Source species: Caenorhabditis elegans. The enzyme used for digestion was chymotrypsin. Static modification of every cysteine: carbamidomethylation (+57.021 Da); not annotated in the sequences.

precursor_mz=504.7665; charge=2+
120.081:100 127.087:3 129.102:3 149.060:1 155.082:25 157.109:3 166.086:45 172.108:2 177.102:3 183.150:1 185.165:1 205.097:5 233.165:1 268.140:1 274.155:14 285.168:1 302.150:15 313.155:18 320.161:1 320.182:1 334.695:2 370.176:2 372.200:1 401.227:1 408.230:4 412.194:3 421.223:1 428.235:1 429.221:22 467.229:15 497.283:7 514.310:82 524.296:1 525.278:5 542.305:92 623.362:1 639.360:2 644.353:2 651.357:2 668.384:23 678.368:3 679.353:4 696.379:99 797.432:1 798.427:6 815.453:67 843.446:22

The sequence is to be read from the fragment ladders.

Precursor: m/z 504.7665; charge: 2+; neutral mass: 1007.518 Da.

y series (read from the C-terminus; start 19.018, water plus a proton):
y1 166.086: +147.068 = F
y2 313.155: +147.069 = F
y3 370.176: +57.021 = G
y4 467.229: +97.053 = P
MH+ minus the last y ion: 541.30 = a stretch of undetermined residues

We read the b series from the N-terminus, starting from a proton (1.007):
b2 285.168: +284.161 = perhaps Q + R (order unknown)
b3 372.200: +87.032 = S
b4 429.221: +57.021 = G
b5 542.305: +113.084 = L/I
b6 639.360: +97.055 = P
b7 696.379: +57.019 = G
b8 843.446: +147.067 = F
Taking water and the last b ion from MH+ leaves 147.07 = F

What the steps support is <284.161>SGLPGFF; they leave the rest open. Leu and Ile weigh the same, so both are written L.

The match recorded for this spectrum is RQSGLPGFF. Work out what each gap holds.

284.161: RQ, 284.160 by calculation
The whole peptide comes to 1007.519 Da, against 1007.518 measured.

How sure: very strong, 99%
Peak annotations: y1 = 166.086; y2 = 313.155; y3 = 370.176; y4 = 467.229; b2 = 285.168; b3 = 372.200; b4 = 429.221; b5 = 542.305; b6 = 639.360; b6++ = 320.182; b7 = 696.379; b8 = 843.446; b2-NH3 = 268.140; b4-NH3 = 412.194; b5-H2O = 524.296; b5-NH3 = 525.278; b7-H2O = 678.368; b7-NH3 = 679.353; a4 = 401.227; a5 = 514.310; a7 = 668.384; a8 = 815.453; internal PG-CO = 127.087; internal PG = 155.082; internal GF-CO = 177.102; internal GF = 205.097; internal PGF = 302.150; immonium F = 120.081